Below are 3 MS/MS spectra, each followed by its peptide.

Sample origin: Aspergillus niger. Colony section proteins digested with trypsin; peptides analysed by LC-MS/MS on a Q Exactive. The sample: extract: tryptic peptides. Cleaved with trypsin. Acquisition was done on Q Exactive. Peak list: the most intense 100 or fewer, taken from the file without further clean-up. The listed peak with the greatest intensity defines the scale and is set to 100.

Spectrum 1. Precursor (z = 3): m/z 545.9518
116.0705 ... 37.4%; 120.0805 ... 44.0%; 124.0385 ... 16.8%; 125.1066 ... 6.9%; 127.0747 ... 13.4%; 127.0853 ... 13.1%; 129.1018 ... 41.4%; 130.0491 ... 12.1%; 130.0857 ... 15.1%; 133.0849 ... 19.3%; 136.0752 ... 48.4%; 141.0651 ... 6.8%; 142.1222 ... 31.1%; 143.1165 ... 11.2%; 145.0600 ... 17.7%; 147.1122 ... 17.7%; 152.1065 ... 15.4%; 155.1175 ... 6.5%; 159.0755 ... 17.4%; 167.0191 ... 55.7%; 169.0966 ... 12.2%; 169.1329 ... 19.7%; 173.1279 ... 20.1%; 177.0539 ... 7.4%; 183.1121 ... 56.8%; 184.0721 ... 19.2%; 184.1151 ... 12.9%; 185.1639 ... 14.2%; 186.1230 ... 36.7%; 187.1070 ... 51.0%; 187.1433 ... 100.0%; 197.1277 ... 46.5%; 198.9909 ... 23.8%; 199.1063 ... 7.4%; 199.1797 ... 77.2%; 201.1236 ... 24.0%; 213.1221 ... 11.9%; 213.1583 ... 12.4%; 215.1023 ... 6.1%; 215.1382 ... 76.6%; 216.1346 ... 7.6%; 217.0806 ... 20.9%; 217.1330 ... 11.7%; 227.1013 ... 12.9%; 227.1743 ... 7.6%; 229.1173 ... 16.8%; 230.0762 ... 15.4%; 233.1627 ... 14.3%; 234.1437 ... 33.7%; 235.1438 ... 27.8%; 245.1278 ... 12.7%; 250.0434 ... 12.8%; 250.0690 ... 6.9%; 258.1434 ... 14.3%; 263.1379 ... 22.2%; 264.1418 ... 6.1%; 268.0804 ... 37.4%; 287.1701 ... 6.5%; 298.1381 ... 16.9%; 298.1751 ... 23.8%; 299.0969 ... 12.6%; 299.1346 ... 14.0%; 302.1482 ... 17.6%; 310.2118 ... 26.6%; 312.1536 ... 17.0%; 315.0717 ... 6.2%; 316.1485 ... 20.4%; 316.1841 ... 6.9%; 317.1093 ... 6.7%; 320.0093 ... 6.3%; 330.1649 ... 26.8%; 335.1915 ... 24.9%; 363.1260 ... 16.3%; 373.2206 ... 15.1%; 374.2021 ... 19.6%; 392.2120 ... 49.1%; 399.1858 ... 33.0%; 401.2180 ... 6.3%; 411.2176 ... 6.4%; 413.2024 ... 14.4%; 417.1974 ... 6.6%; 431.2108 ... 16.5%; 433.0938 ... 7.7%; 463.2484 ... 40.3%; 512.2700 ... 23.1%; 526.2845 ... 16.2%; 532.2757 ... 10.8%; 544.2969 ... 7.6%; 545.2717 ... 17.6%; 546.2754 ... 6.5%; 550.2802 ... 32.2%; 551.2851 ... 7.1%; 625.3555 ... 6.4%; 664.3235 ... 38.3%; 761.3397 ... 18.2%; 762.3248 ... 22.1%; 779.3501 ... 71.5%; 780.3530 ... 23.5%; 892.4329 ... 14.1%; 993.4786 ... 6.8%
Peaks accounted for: 147.1122 [y1], 234.1437 [y2], 335.1915 [y3], 392.2120 [y4], 463.2484 [y5], 550.2802 [y6], 664.3235 [y7], 779.3501 [y8], 892.4329 [y9], 993.4786 [y10], 215.1382 [b2], 544.2969 [b5], 129.1018 [y1-H2O], 130.0857 [y1-NH3], 216.1346 [y2-H2O], 374.2021 [y4-H2O], 532.2757 [y6-H2O], 761.3397 [y8-H2O], 762.3248 [y8-NH3], 197.1277 [b2-H2O], 310.2118 [b3-H2O], 526.2845 [b5-H2O], 625.3555 [b6-H2O], 187.1433 [a2], 298.1381 [int. TDV-H2O], 298.1751 [int. TIT-H2O], 299.0969 [int. DNS-H2O], 312.1536 [int. ITD-H2O], 316.1485 [int. TDV], 316.1841 [int. TIT], 317.1093 [int. DNS], 330.1649 [int. ITD], 417.1974 [int. TDVT], 431.2108 [int. TITD], 551.2851 [y6 iso1], 780.3530 [y8 iso1]
Candidate peptides:
* LTITDVTIDNSAGTSK 99%
Precursor mass error: -1.7 ppm; Explained intensity: 43%; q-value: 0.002

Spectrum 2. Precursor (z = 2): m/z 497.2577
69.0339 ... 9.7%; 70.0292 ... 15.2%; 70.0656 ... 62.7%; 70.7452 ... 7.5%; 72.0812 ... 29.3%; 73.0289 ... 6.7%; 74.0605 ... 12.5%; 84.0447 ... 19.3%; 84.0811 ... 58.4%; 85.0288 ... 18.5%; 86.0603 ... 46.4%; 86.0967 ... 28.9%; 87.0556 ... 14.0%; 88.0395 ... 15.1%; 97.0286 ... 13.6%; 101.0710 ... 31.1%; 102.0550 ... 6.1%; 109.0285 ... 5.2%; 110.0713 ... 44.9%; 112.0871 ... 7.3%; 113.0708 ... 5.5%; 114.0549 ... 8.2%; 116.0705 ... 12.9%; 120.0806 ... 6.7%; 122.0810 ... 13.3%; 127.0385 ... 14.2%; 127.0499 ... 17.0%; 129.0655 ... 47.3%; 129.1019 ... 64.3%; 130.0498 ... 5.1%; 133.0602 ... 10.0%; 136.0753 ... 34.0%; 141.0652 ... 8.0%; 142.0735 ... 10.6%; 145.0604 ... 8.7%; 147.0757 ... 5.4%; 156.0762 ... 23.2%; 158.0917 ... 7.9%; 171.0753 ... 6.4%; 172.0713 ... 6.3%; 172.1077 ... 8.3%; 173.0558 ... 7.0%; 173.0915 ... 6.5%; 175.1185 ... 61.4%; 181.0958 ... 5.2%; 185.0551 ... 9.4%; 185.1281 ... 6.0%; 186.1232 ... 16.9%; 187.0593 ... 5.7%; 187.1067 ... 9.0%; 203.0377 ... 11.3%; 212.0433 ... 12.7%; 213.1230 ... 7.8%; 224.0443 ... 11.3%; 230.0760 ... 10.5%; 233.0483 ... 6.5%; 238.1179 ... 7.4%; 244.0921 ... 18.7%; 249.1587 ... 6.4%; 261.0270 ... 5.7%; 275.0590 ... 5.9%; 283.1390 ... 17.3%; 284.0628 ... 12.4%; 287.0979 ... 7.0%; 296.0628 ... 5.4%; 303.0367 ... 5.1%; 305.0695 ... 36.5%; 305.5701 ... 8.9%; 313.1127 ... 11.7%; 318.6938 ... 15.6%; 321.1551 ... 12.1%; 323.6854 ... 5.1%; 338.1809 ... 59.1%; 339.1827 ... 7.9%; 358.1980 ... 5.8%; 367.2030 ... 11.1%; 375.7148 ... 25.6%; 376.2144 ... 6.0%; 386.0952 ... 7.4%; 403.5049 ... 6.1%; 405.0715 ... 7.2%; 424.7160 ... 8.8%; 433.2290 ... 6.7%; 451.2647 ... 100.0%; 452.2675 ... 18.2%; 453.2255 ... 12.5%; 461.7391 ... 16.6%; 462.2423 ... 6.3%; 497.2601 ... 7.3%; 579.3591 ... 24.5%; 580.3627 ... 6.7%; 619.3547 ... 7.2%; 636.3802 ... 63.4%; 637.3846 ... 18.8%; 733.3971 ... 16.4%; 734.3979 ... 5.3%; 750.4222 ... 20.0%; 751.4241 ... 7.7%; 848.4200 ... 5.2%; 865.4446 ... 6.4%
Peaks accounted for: 175.1185 [y1], 338.1809 [y2], 451.2647 [y3], 579.3591 [y4], 636.3802 [y5], 318.6938 [y5^2], 750.4222 [y6], 375.7148 [y6^2], 865.4446 [y7], 433.2290 [y7^2], 461.7391 [y8^2], 129.0655 [b2], 244.0921 [b3], 158.0917 [y1-NH3], 321.1551 [y2-NH3], 619.3547 [y5-NH3], 733.3971 [y6-NH3], 367.2030 [y6-NH3^2], 848.4200 [y7-NH3], 424.7160 [y7-NH3^2], 453.2255 [y8-NH3^2], 101.0710 [a2], 497.2601 [parent^2], 145.0604 [int. GD-CO], 172.0713 [int. NG], 173.0558 [int. GD], 186.1232 [int. GK], 230.0760 [int. DN], 287.0979 [int. GDN], 84.0811 [imm(K-NH3)], 86.0967 [imm(L/I)], 87.0556 [imm(N)], 88.0395 [imm(D)], 112.0871 [imm(R-NH3)], 136.0753 [imm(Y)], 339.1827 [y2 iso1], 376.2144 [y6^2 iso1], 452.2675 [y3 iso1], 462.2423 [y8^2 iso1], 580.3627 [y4 iso1], 637.3846 [y5 iso1], 734.3979 [y6-NH3 iso1], 751.4241 [y6 iso1]
Candidate peptides:
* AGDNGKIYR 99%
Precursor mass error: -3.1 ppm; Explained intensity: 53%; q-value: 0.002

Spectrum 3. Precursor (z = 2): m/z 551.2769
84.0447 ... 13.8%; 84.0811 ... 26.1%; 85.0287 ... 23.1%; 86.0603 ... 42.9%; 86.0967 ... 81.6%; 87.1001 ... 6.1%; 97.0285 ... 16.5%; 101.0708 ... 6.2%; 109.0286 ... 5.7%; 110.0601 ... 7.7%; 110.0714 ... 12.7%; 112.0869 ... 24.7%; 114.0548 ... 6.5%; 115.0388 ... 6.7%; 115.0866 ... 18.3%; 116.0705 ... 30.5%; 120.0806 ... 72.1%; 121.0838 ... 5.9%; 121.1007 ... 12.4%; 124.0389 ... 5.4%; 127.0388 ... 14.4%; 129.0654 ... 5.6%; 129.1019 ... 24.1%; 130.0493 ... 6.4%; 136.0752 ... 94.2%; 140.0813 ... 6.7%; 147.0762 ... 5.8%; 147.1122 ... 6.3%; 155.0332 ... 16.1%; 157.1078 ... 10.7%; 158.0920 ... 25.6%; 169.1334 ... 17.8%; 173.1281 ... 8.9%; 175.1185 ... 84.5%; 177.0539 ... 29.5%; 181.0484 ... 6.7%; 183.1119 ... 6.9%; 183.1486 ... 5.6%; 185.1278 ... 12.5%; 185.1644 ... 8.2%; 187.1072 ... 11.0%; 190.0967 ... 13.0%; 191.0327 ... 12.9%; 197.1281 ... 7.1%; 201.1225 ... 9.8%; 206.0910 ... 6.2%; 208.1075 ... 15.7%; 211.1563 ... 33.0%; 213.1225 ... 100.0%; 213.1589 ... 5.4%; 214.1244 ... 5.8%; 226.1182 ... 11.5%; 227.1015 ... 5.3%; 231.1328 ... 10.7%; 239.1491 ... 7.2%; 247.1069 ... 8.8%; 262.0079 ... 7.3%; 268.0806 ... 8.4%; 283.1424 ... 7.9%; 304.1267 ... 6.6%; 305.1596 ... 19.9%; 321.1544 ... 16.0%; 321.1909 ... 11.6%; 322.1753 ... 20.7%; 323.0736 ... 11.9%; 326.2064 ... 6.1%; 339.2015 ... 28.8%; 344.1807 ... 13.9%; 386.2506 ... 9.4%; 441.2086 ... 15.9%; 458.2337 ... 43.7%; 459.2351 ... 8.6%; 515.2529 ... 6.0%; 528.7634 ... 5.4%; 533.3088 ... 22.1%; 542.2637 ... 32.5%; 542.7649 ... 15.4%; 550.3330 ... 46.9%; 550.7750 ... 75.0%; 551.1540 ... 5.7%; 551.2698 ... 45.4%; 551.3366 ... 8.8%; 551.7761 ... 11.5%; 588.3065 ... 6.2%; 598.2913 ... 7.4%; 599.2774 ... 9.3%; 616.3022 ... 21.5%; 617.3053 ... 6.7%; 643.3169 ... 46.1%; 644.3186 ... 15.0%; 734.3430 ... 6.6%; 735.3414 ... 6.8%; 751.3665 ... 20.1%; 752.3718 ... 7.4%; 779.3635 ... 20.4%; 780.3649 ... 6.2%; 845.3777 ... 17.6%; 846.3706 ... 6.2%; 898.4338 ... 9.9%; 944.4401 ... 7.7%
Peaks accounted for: 175.1185 [y1], 643.3169 [y5], 845.3777 [y7], 944.4401 [y8], 458.2337 [b4], 515.2529 [b5], 616.3022 [b6], 779.3635 [b7], 157.1078 [y1-H2O], 158.0920 [y1-NH3], 305.1596 [y2-NH3], 239.1491 [b2-NH3], 441.2086 [b4-NH3], 598.2913 [b6-H2O], 599.2774 [b6-NH3], 588.3065 [a6], 751.3665 [a7], 542.2637 [parent-NH3^2], 550.7750 [parent^2], 112.0869 [imm(R-NH3)], 120.0806 [imm(F)], 136.0752 [imm(Y)], 121.0838 [imm(F) iso1], 459.2351 [b4 iso1], 542.7649 [parent-NH3^2 iso1], 617.3053 [b6 iso1], 644.3186 [y5 iso1], 752.3718 [a7 iso1], 780.3649 [b7 iso1]
Candidate peptides:
* RVSDGTYFR isolated at M+1 99%
Explained intensity: 40%; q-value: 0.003